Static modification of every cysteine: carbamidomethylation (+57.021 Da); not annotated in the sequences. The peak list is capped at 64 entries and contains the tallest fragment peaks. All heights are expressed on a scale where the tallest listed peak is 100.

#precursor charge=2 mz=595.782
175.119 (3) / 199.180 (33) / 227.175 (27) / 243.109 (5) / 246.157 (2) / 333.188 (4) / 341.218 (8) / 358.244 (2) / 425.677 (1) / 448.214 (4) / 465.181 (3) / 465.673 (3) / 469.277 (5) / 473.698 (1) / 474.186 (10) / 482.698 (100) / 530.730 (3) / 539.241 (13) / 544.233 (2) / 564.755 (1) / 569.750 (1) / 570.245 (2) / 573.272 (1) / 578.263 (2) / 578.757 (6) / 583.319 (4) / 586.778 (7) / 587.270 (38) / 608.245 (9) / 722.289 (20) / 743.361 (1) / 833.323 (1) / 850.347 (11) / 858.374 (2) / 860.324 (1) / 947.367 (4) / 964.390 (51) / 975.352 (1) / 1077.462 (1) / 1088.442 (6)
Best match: LINQNCDSAR 99%
Modified residues: only the fixed ones
Molecular formula: C46H79N17O18S
Calculated monoisotopic mass: 1189.5510 Da
Bond coverage: 9 of 9
Observed mass: 1189.549 Da
Stretches of unproven order: none
Assignments: 175.12 = y1, 199.18 = a2, 227.18 = b2, 243.11 = int. NQ, 246.16 = y2, 333.19 = y3, 341.22 = b3, 425.68 = y7 2+, 448.21 = y4, 469.28 = b4, 473.70 = y8-H2O 2+, 474.19 = y8-NH3 2+, 482.70 = y8 2+, 530.73 = y9-NH3 2+, 539.24 = y9 2+, 583.32 = b5, 586.78 = precursor-H2O 2+, 587.27 = precursor-NH3 2+, 608.25 = y5, 722.29 = y6, 833.32 = y7-NH3, 850.35 = y7, 858.37 = b7, 947.37 = y8-NH3, 964.39 = y8

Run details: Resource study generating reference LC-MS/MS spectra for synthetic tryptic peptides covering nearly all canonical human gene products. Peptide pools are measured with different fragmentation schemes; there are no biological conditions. Sample details: run type: standard. The fragmentation method was HCD. These are synthetic peptides, not a digest.